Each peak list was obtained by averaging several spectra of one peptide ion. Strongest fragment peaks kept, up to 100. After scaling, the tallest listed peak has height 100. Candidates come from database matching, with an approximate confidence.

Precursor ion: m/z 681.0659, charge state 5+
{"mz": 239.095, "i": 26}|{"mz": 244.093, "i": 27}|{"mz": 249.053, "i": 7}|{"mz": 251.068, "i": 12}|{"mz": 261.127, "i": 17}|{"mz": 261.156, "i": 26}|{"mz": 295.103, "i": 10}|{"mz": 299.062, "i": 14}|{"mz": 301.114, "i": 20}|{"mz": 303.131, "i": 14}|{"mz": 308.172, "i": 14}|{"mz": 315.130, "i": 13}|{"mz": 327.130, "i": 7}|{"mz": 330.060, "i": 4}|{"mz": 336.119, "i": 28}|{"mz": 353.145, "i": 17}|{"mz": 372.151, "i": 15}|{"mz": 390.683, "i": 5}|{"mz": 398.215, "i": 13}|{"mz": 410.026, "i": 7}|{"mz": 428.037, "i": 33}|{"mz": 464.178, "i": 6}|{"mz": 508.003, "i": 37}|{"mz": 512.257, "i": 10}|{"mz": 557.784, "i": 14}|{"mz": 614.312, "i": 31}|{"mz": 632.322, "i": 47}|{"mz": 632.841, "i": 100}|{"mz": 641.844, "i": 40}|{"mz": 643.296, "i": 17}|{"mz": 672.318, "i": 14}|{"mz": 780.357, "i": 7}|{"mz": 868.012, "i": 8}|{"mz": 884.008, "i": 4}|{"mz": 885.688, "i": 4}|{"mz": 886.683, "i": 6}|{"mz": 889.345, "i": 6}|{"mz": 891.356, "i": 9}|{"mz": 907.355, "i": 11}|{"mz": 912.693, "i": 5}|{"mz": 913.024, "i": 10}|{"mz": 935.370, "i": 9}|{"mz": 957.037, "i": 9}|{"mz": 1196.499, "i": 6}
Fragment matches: 261.156 y3 +GGK; 398.215 y4 +H; 512.257 y5 +N; 643.296 y6 +M; 780.357 y7 +H; 390.683 y7²⁺; 1196.499 y11; 907.355 y25³⁺; 336.119 b3 +YGD; 464.178 b4 +Q
Candidates, best first:
1. YGDQAM[Oxidation]AGMDHSQMMGHM[Oxidation]GHGNMNHMNHGGK (0.10)
2. YGDQAM[Oxidation]AGMDHSQM[Oxidation]MGHMGHGNMNHMNHGGK (0.10)
3. YGDQAM[Oxidation]AGMDHSQMM[Oxidation]GHMGHGNMNHMNHGGK (0.10)
4. YGDQAMAGMDHSQM[Oxidation]MGHM[Oxidation]GHGNMNHMNHGGK (0.10)
5. something else (0.60)

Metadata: The sample was obtained from Escherichia coli. Peptide fragmentation: HCD.